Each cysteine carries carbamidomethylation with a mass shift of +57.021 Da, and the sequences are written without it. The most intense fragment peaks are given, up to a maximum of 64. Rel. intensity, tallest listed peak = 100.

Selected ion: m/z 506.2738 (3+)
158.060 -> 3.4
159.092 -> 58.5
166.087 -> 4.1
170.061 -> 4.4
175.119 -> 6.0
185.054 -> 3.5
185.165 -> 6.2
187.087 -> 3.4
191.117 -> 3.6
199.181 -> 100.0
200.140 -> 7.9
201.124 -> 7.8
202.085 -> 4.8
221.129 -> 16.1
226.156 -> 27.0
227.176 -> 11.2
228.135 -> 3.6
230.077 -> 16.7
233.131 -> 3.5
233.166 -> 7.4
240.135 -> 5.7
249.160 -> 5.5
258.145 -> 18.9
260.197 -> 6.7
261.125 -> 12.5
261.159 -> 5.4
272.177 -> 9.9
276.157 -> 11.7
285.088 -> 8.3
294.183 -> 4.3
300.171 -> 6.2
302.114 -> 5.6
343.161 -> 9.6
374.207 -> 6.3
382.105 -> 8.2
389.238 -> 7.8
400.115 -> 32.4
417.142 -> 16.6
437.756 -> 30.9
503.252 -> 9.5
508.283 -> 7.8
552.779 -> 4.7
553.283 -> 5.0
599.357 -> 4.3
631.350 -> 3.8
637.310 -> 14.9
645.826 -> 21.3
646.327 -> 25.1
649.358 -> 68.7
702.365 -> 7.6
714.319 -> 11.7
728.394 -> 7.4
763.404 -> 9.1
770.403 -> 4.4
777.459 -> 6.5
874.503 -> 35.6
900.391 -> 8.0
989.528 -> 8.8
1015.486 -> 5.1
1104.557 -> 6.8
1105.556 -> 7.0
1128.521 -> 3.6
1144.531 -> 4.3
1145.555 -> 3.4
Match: LIWDDPKPYIEK
Match confidence: 99%
Also possible: n/a
Molecular formula: C73H109N15O20
Calculated mass: 1515.7973 Da
Precursor mass error: +1.5 ppm
Observed mass: 1515.800 Da
Annotated peaks: immonium W at 159.092, a2 at 199.181, int PK at 226.156, b2 at 227.176, int PY-CO at 233.131, y2-H2O at 258.145, int PY at 261.125, int IW-CO at 272.177, y2 at 276.157, int IW at 300.171, int WD at 302.114, int PYI at 374.207, y3 at 389.238, int WDD at 417.142, y7++ at 437.756, int PYIE at 503.252, y9++ at 552.779, y9++ 13C at 553.283, int PKPYI at 599.357, y5-H2O at 631.350, y10-NH3++ at 637.310, y10++ at 645.826, y10++ 13C at 646.327, y5 at 649.358, y11++ at 702.365, int PKPYIE at 728.394, y6 at 777.459, y7 at 874.503, y8 at 989.528, y9 at 1104.557, y9 13C at 1105.556

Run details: Sample conditions: organism: Plasmodium falciparum; strain: NF54; extract: streptavidin pull-down of biotinylated proteins; method: nanoLC-MS/MS Orbitrap Exploris 480 DDA positive mode. The digestion used trypsin. MS/MS fragmentation: HCD.